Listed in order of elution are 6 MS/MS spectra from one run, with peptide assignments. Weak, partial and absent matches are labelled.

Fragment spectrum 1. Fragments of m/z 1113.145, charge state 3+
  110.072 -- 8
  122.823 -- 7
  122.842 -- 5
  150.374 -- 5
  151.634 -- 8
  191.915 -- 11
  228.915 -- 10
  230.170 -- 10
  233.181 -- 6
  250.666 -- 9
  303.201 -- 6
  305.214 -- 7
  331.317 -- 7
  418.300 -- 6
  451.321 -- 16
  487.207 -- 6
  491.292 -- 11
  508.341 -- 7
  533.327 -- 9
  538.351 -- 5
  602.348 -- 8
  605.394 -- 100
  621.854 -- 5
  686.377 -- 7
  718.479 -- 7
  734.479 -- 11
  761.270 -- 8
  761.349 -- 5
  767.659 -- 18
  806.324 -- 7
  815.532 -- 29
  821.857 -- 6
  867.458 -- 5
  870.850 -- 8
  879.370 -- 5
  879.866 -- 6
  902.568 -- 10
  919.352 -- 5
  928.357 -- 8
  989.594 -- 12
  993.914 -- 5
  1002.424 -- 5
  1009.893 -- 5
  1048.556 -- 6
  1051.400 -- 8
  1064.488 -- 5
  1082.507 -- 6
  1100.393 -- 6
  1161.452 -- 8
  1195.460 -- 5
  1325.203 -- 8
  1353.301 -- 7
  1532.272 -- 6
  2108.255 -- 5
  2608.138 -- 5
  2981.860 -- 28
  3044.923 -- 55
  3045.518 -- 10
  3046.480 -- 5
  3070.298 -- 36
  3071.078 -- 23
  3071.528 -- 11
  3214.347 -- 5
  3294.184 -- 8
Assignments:
m/z 451.321: y_1 +K(tmtpro)
m/z 508.341: y_2 +G
m/z 605.394: y_3 +P
m/z 303.201: y_3²⁺
m/z 718.479: y_4 +L
m/z 815.532: y_5 +P
m/z 902.568: y_6 +S
m/z 989.594: y_7 +S
m/z 418.300: b_1 +(tmtpro)-L
m/z 533.327: b_2 +D
m/z 602.348: b_3-H3PO4
m/z 1064.488: b_7-H3PO4
m/z 806.324: b_11-H3PO4²⁺
m/z 870.850: b_12-H3PO4²⁺
m/z 928.357: b_13-H3PO4²⁺
m/z 1009.893: b_14-H3PO4²⁺
m/z 1100.393: b_15-H2O²⁺
m/z 110.072: imm(H)
m/z 305.214: whole tag
Plausible peptides: {"(tmtpro)-LDS(ph)SEMDHS(ph)ENEDYTMSSPLPGK(tmtpro)": "70%", "(tmtpro)-LDSS(ph)EMDHS(ph)ENEDYTMSSPLPGK(tmtpro)": "25%"}

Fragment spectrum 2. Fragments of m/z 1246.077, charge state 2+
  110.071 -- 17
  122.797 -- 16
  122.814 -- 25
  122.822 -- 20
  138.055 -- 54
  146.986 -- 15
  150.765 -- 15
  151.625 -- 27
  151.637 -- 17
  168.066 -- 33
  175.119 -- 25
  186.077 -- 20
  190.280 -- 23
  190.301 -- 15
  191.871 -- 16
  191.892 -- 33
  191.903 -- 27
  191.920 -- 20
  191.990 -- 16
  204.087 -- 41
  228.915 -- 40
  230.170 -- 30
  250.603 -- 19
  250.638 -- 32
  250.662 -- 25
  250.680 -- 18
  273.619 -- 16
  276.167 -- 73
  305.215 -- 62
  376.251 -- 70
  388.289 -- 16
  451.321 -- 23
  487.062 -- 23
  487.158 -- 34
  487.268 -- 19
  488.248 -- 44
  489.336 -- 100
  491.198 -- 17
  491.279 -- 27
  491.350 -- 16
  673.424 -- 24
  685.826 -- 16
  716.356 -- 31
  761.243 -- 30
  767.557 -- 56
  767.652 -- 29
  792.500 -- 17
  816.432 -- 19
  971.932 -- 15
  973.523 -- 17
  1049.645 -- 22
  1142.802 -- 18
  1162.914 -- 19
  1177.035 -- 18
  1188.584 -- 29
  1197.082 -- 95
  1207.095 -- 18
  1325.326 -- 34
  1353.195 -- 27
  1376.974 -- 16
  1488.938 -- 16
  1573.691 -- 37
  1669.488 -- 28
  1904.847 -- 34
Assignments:
m/z 175.119: y_1 +R
m/z 276.167: y_2 +T
m/z 488.248: y_4 +PD
m/z 716.356: y_6 +VE
m/z 376.251: b_1 +(tmtpro)-A
m/z 489.336: b_2 +L
m/z 673.424: b_4 +PS
m/z 1573.691: y_14-H3PO4
m/z 1904.847: y_17-H3PO4
m/z 1197.082: precursor-H3PO4²⁺
m/z 305.215: whole tag
Plausible peptides: {"(tmtpro)-ALPSFPTS(ph)EC(cam)VSDVEPDTR": "45%", "(tmtpro)-ALPSFPTSEC(cam)VS(ph)DVEPDTR": "25%", "(tmtpro)-ALPSFPT(ph)SEC(cam)VSDVEPDTR": "20%"}

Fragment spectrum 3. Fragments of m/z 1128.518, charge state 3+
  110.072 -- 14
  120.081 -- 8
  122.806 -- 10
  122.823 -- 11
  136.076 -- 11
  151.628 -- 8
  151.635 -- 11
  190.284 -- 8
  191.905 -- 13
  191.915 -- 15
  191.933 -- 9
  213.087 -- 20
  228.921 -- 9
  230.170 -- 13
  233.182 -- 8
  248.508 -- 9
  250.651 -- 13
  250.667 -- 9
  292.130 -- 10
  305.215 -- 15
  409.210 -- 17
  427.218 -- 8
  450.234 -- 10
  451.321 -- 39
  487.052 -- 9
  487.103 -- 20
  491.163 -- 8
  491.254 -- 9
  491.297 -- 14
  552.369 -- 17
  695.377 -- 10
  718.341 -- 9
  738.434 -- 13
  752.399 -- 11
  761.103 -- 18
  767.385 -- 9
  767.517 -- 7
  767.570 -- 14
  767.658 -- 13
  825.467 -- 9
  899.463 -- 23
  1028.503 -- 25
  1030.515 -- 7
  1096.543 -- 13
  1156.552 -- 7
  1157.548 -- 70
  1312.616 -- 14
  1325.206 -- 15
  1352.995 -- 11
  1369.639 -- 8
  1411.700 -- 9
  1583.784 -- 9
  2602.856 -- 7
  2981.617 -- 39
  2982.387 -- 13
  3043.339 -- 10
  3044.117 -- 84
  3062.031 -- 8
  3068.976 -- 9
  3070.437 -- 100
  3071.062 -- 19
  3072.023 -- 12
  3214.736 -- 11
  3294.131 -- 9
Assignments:
m/z 451.321: y_1 +K(tmtpro)
m/z 552.369: y_2 +T
m/z 738.434: y_4 +GE
m/z 825.467: y_5 +S
m/z 695.377: b_4
m/z 752.399: b_5 +G
m/z 899.463: b_6 +F
m/z 1028.503: b_7 +E
m/z 1157.548: b_8 +E
m/z 1369.639: b_10 +PD
m/z 1096.543: y_8-H3PO4
m/z 1312.616: y_10-H3PO4
m/z 1411.700: y_11-H3PO4
m/z 427.218: internal PDLT
m/z 718.341: internal PDLTYQ
m/z 120.081: imm(F)
m/z 136.076: imm(Y)
m/z 305.215: whole tag
Plausible peptides: {"(tmtpro)-MSATGFEEPDLTYQVSES(ph)DSSGETK(tmtpro)": "50%", "(tmtpro)-MSATGFEEPDLTYQVSESDS(ph)SGETK(tmtpro)": "45%"}

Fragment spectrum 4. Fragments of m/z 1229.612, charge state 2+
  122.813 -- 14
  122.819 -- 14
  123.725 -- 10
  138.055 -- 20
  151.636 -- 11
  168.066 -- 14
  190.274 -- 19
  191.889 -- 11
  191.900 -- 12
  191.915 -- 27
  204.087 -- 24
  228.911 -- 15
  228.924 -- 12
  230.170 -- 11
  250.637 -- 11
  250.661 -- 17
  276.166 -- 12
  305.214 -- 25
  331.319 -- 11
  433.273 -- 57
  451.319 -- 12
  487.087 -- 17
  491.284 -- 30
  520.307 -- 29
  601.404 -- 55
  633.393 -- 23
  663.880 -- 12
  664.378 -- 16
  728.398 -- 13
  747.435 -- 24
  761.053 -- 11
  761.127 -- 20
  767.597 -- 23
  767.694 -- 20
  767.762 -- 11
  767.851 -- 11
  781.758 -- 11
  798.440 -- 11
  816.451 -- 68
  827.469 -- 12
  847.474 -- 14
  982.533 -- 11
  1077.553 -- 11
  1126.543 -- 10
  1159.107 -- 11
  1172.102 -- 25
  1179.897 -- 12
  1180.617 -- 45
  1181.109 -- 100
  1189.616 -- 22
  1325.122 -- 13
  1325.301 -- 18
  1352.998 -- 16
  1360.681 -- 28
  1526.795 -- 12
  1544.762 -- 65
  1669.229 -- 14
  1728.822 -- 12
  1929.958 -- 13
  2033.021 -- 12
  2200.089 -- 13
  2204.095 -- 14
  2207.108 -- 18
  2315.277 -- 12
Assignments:
m/z 276.166: y_2 +TR
m/z 601.404: y_5 +LLV
m/z 847.474: y_7 +MD
m/z 1077.553: y_9 +TE
m/z 1360.681: y_12 +PGE
m/z 1544.762: y_14 +PS
m/z 433.273: b_1 +(tmtpro)-Q
m/z 520.307: b_2 +S
m/z 633.393: b_3 +L
m/z 747.435: b_4 +N
m/z 816.451: b_5-H3PO4
m/z 1180.617: precursor-H3PO4²⁺
m/z 305.214: whole tag
m/z 1181.109: precursor-H3PO4²⁺ M+1
Plausible peptides: {"(tmtpro)-QSLNS(ph)PSPGETEMDLLVTR": "90%"}
Intensity explained: 43%

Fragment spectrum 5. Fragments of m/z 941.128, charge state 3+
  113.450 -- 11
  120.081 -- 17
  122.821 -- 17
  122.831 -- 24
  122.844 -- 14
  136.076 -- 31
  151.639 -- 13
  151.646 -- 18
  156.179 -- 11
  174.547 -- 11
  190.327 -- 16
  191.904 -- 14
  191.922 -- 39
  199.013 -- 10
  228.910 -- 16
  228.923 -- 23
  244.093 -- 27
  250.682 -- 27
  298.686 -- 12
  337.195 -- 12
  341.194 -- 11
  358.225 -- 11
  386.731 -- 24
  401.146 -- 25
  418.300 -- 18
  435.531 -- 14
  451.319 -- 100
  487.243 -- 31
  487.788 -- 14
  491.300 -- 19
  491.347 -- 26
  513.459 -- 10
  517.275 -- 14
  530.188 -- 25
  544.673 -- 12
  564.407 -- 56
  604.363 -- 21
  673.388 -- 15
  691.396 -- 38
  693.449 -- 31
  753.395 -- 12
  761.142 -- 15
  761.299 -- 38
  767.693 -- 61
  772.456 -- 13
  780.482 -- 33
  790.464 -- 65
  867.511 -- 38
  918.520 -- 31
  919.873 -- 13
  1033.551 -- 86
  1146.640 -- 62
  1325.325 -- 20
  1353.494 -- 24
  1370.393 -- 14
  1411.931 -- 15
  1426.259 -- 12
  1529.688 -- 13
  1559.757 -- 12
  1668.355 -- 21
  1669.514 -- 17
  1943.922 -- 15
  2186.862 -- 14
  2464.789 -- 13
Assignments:
m/z 451.319: y_1 +K(tmtpro)
m/z 564.407: y_2 +L
m/z 693.449: y_3 +E
m/z 780.482: y_4 +S
m/z 867.511: y_5 +S
m/z 418.300: b_1 +(tmtpro)-L
m/z 604.363: b_3 +GE
m/z 691.396: b_4 +S
m/z 790.464: b_5 +V
m/z 918.520: b_6 +Q
m/z 1033.551: b_7 +D
m/z 1146.640: b_8 +L
m/z 673.388: b_4-H2O
m/z 772.456: b_5-H2O
m/z 1943.922: b_15-H3PO4
m/z 244.093: internal QD
m/z 120.081: imm(F)
m/z 136.076: imm(Y)
Plausible peptides: {"(tmtpro)-LGESVQDLSS(ph)FDEYSSELK(tmtpro)": "60%", "(tmtpro)-LGESVQDLS(ph)SFDEYSSELK(tmtpro)": "20%", "(tmtpro)-LGESVQDLSSFDEY(ph)SSELK(tmtpro)": "15%"}

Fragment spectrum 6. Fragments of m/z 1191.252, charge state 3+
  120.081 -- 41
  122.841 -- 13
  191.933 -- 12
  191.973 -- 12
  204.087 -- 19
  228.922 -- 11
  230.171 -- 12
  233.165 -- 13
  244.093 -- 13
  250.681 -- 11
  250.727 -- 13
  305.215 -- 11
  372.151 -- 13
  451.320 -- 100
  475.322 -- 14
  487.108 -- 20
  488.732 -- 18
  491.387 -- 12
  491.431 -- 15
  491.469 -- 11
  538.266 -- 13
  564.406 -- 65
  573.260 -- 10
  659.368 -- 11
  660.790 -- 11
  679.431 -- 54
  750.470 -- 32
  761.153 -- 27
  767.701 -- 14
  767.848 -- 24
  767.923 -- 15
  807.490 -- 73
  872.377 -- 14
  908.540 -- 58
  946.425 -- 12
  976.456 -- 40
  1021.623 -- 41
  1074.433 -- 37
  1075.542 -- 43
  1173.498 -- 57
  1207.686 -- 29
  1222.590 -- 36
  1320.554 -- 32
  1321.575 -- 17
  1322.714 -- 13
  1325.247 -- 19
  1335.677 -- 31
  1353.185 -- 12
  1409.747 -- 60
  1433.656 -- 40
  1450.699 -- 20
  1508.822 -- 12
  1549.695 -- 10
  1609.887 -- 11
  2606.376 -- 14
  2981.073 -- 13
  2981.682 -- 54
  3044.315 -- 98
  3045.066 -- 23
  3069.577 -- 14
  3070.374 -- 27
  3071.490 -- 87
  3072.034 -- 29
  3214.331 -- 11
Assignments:
m/z 451.320: y_1 +K(tmtpro)
m/z 564.406: y_2 +L
m/z 679.431: y_3 +D
m/z 750.470: y_4 +A
m/z 807.490: y_5 +G
m/z 908.540: y_6 +T
m/z 1021.623: y_7 +L
m/z 1207.686: y_9 +GE
m/z 1322.714: y_10 +D
m/z 1409.747: y_11 +S
m/z 1508.822: y_12 +V
m/z 475.322: b_2 +(tmtpro)-GL
m/z 872.377: b_5 +S(ph)DD
m/z 1074.433: b_7 +SD
m/z 1173.498: b_8 +V
m/z 1433.656: b_10 +FI
m/z 659.368: b_4-H3PO4
m/z 976.456: b_7-H3PO4
m/z 1222.590: b_9-H3PO4
m/z 1335.677: b_10-H3PO4
m/z 1450.699: b_11-H3PO4
m/z 244.093: internal DQ
m/z 372.151: internal DQQ
m/z 120.081: imm(F)
m/z 305.215: whole tag
Plausible peptides: {"(tmtpro)-GLS(ph)DDSDVFIDQQSATVSDGELTGADLK(tmtpro)": "95%"}
Intensity explained: 52%

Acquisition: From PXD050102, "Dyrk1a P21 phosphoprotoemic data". Sample source (organism): Mus musculus. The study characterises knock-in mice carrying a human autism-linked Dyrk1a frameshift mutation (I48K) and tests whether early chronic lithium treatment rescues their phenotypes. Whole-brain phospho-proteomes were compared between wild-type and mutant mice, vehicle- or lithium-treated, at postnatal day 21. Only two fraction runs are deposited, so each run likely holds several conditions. Recorded for this sample: material: whole brain; time: postnatal day 21; extract: phosphopeptide immunoaffinity enrichment. Proteins were cut into peptides with trypsin. MS instrument: Orbitrap Fusion | fragmentation: HCD.